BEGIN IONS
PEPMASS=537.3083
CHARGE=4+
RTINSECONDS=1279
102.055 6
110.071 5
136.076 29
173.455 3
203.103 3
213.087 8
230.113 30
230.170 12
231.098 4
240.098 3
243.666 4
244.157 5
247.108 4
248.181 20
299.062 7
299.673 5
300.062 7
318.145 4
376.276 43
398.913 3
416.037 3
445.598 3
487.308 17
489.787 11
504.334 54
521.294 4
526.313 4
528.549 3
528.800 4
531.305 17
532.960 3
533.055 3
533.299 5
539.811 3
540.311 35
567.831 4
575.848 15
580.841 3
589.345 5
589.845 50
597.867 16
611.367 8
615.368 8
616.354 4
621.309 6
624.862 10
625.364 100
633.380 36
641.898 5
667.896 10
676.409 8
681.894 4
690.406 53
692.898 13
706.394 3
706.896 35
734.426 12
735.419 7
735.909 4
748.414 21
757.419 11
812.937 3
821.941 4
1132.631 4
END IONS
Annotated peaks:
* 376.276 = y1 +K[TMT6plex]
* 504.334 = y2 +Q
* 633.380 = y3 +E
* 734.426 = y4 +T
* 621.309 = b3 +[TMT6plex]-FED
* 489.787 = b4^2+ +K[TMT6plex]
* 540.311 = b5^2+ +T
* 589.845 = b6^2+ +V
* 625.364 = b7^2+ +A
* 706.896 = b8^2+ +Y
* 757.419 = b9^2+ +T
* 821.941 = b10^2+ +E
* 487.308 = y2-NH3
* 244.157 = y2-NH3^2+
* 615.368 = y3-H2O
* 616.354 = y3-NH3
* 531.305 = b5-H2O^2+
* 580.841 = b6-H2O^2+
* 748.414 = b9-H2O^2+
* 812.937 = b10-H2O^2+
* 533.055 = precursor-NH3^4+
* 203.103 = TE-CO internal
* 213.087 = TE-H2O internal
* 231.098 = TE internal
* 102.055 = immonium E
* 136.076 = immonium Y
* 230.170 = cleaved tag
Peptide: [TMT6plex]-FEDK[TMT6plex]TVAYTEQK[TMT6plex]
Assignment confidence: 99%
Modified residues: a TMT 6/10/11-plex tag on the N-terminus, a TMT 6/10/11-plex tag on K4 and a TMT 6/10/11-plex tag on K12
Monoisotopic mass: 2145.1926 Da
Mass error: +5.3 ppm
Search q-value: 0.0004
Species: Homo sapiens
Measured neutral mass: 2145.204 Da

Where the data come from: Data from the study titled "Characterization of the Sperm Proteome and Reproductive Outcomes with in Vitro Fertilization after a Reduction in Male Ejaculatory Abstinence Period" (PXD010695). The biological source of the sample is Homo sapiens. Cleaved with trypsin. Fragmentation by HCD; spectra measured on Orbitrap Fusion.